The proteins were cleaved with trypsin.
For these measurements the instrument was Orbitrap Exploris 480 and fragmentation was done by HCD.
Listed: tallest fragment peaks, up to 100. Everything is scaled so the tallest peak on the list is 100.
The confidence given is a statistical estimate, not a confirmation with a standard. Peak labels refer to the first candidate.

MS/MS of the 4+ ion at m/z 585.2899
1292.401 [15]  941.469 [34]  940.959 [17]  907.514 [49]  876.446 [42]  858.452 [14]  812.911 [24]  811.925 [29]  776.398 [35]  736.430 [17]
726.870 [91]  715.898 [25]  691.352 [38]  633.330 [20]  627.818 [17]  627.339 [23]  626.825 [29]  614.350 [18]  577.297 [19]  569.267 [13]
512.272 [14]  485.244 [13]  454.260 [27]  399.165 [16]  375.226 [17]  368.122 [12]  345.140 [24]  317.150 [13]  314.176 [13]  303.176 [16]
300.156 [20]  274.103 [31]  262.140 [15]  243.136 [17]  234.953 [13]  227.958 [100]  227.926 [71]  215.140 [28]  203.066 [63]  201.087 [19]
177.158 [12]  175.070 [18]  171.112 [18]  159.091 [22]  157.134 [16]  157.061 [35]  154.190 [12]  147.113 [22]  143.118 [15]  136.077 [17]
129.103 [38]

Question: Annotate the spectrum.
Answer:
y12^2+	726.870
b2	203.066
y7	907.514
y15^2+	876.446
y1-H2O	129.103
y11^2+	691.352
y13^2+	776.398
y16^2+ isotope	941.469
b3	274.103
y10^2+	626.825
y14^2+	811.925
internal LE-CO	215.140
y7^2+	454.260
b4	345.140
y1	147.113
internal EAV	300.156
y9^2+	577.297
internal EA	201.087
internal AV	171.112
a2	175.070
y5	614.350
internal LE	243.136
y16^2+	940.959
y7^3+	303.176
internal AV-CO	143.118
b6-H2O	569.267

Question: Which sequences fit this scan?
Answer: SDAALEEAVAEVMDHRPIEQK
Estimated confidence: 0.99

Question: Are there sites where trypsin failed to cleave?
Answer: Missed sites: 0.